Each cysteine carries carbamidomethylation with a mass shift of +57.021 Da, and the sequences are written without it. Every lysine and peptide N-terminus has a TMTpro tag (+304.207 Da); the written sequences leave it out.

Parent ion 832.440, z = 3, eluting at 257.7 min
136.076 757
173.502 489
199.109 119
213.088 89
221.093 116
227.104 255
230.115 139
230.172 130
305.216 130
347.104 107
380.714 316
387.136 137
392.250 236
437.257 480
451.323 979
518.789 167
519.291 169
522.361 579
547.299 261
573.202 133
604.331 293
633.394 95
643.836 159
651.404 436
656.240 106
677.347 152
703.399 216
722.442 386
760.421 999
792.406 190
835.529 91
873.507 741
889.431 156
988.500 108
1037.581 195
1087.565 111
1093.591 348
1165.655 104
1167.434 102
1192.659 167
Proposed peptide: DQEPDVVQALLQDSSDK
ID confidence: 90%
Mods: only the fixed ones; Formula: C94[13C]14H177N23[15N]4O39; Calculated monoisotopic mass: 2494.3048 Da; Intensity explained: 19%; Bond coverage: 5 of 16; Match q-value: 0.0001; Source protein: Ubiquitin carboxyl-terminal hydrolase 36 (Usp36, B1AQJ2); Location: 995-1011; Species: Mus musculus; Residues the ladder does not order: D1-E3, P4-D5, Q8-D16
Marked peaks: intact tag = 305.216, a1 = 392.250, y1 = 451.323, b3 = 677.347, b5 = 889.431, b6 = 988.500, b7 = 1087.565, y8-17 = 1192.659

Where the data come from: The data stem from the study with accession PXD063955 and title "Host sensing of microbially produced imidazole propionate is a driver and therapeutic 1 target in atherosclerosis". Sample species: Mus musculus. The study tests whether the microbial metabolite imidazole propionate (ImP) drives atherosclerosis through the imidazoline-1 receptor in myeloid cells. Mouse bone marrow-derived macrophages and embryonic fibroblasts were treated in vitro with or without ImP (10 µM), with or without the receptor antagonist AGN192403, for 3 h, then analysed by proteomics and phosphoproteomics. The proteins had been digested by trypsin. Acquisition: HCD on Orbitrap Fusion.